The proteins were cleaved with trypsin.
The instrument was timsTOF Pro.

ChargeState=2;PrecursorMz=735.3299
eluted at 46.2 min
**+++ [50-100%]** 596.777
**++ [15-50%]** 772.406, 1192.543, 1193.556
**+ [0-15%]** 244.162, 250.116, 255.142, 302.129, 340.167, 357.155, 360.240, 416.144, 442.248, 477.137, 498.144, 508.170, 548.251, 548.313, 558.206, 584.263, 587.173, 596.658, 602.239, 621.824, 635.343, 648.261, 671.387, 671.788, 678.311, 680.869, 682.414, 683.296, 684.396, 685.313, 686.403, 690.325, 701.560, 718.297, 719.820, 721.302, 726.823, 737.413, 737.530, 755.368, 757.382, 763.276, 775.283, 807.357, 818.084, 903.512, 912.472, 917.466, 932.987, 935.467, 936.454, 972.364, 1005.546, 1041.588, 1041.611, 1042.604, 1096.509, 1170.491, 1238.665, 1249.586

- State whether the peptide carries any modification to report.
  Modified: yes (carbamidomethylation on C4).

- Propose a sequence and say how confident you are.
  #1 NYPC[Carbamidomethyl]YHSYLPR	very high

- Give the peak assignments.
  a_2 (250.12) | y_2-NH3 (255.14) | b_3-H2O (357.16) | y_8(2+) (548.25) | y_4 (548.31) | PC[Carbamidomethyl]YH internal (558.21) | y_9(2+) (596.78) | y_5 (635.34) | b_10(2+) (648.26) | y_10(2+) (678.31) | precursor-NH3(2+) (726.82) | y_6-NH3 (755.37) | y_6 (772.41) | y_7-H2O (917.47) | y_7 (935.47) | y_9 (1192.54) | y_9+i (1193.56)

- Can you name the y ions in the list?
  y4, y5, y6, y7, y8, y9 and y10.

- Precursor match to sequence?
  Calculation gives m/z 735.3352, hence an error of -7.2 ppm.

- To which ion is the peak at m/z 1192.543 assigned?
  The signal at m/z 1192.543 is annotated y_9: the last 9 residues (PCYHSYLPR), charge 1+.